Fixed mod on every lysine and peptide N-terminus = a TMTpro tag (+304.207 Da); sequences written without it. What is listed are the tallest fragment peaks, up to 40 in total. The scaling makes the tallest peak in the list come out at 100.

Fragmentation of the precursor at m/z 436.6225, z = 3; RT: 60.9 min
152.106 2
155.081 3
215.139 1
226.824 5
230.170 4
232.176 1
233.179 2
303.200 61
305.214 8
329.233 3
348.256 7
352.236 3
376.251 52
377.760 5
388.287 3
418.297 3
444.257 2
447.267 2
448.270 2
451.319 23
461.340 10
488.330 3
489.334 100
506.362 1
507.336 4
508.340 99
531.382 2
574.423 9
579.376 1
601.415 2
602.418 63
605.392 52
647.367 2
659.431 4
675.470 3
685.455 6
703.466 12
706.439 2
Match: ALLTPGK (confidence 65%); else AILTPGK (confidence 35%)
Ions assigned for the leading candidate: 155.08 (internal PG), 215.14 (internal LT), 303.20 (y3^2+), 305.21 (tag ion), 348.26 (a1), 376.25 (b1), 451.32 (y1), 461.34 (a2), 489.33 (b2), 508.34 (y2), 574.42 (a3), 602.42 (b3), 605.39 (y3), 675.47 (a4), 685.46 (b4-18), 703.47 (b4), 706.44 (y4)

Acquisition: Enzyme: trypsin. Measurements were performed with Orbitrap Fusion Lumos as the instrument.